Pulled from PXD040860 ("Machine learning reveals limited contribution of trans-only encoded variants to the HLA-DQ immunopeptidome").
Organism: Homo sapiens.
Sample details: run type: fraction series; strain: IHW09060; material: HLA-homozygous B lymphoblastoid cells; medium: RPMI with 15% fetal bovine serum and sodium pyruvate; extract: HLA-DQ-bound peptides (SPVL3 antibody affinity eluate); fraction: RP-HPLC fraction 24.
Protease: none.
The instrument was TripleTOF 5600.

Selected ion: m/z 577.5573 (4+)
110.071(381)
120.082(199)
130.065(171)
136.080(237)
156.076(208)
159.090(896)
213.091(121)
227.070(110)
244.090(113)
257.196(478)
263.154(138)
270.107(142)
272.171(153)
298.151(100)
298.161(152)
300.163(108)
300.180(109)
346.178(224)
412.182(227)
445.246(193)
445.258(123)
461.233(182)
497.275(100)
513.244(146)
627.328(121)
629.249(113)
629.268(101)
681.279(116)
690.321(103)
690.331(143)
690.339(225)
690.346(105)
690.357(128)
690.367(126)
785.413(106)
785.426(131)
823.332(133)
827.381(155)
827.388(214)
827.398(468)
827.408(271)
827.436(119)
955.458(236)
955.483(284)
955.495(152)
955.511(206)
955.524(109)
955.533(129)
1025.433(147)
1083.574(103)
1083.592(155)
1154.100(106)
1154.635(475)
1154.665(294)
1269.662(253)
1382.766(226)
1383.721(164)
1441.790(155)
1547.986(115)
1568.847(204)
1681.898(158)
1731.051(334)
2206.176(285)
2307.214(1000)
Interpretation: TPDQAILWLWKKHNMVNGR
Est. probability: 99%
Modifications: none; Chemical formula: C105H163N31O26S; Precursor mass error: -4.6 ppm; Share of listed intensity explained: 39%; Bond coverage: 12 of 18; Taxon: Homo sapiens
Matched peaks: 110.07: immonium H, 159.09: immonium W, 346.18: y3, 412.18: int(PDQA), 445.25: y4, 513.24: b5, 690.34: y6, 827.40: y7, 955.50: y8, 1083.59: y9, 1269.66: y10, 1382.77: y11, 1568.85: y12, 1681.90: y13, 2206.18: y18, 2307.21: parent